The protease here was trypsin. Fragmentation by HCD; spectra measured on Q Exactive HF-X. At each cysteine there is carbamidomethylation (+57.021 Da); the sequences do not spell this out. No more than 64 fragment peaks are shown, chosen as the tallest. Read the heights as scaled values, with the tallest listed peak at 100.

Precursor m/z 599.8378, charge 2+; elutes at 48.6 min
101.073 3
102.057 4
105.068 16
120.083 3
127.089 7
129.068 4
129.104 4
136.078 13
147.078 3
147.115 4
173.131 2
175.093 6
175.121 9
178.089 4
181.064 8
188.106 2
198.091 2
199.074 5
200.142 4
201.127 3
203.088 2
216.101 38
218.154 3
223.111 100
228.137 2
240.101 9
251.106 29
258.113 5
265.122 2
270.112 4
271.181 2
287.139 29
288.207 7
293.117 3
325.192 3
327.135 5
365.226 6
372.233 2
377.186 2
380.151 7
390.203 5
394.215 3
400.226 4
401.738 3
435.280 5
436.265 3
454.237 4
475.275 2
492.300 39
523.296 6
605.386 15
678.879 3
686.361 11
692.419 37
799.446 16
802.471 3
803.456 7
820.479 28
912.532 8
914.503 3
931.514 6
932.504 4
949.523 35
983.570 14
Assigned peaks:
147.115	y1 +K
218.154	y2 +A
365.226	y3 +F
436.265	y4 +A
523.296	y5 +S
686.361	y6 +Y
799.446	y7 +L
912.532	y8 +I
983.570	y9 +A
216.101	b2 +SQ
287.139	b3 +A
400.226	b4 +I
129.104	y1-H2O
200.142	y2-H2O
201.127	y2-NH3
198.091	b2-H2O
199.074	b2-NH3
270.112	b3-NH3
188.106	a2
372.233	a4
377.186	int SAFA
101.073	immonium Q
120.083	immonium F
136.078	immonium Y
Peptide: SQAILYSAFAK, probability 99%
Mods: none
Molecular formula: C56H87N13O16
Monoisotopic mass: 1197.6394 Da
Backbone bonds with an ion: 9 of 10
From protein: Small ribosomal subunit protein uS7 (rpsG, A0A1D2LJ94)
Position in protein: 39-49
Precursor neutral mass: 1197.661 Da
Probably mixed in: SYEQSIGFLR [z=2] - y1 175.121, b2 251.106, y2 288.207, b3 380.151, y3 435.280, y4 492.300, y5 605.386, y6 692.419, y7 820.479, y8 949.523